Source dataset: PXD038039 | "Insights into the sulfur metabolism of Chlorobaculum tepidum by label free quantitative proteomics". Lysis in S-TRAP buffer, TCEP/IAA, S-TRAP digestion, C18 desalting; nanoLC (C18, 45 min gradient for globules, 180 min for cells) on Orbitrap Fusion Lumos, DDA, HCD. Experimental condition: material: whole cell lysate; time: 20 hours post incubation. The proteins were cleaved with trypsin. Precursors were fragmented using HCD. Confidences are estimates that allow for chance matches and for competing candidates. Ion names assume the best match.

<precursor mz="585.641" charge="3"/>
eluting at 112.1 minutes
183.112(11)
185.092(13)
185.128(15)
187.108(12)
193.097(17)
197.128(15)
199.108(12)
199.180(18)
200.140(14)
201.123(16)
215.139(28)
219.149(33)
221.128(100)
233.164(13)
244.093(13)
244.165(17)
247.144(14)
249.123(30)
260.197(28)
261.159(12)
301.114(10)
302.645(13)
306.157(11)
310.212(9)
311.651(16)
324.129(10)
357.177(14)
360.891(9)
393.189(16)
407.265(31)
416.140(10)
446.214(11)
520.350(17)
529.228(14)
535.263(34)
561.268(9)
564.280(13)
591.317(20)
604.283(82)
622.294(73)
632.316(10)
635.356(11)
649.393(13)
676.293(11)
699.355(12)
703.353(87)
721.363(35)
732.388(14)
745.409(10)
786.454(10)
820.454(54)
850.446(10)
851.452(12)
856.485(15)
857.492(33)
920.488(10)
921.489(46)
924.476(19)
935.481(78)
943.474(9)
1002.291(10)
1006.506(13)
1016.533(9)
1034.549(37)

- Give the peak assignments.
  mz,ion
260.197,y2 +IK
407.265,y3 +F
520.350,y4 +L
649.393,y5 +E
820.454,y7 +GN
935.481,y8 +D
1034.549,y9 +V
306.157,b3 +PAH
393.189,b4 +S
535.263,b6 +AA
622.294,b7 +S
311.651,b7²⁺
721.363,b8 +V
1016.533,y9-H2O
446.214,b5-H2O
604.283,b7-H2O
302.645,b7-H2O²⁺
703.353,b8-H2O
187.108,int SV
233.164,int LF-CO
244.093,int NE
261.159,int LF
301.114,int GNE
357.177,int NEL
416.140,int DGNE

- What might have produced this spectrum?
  {"PAHSAASVVDGNELFIK": "99%"}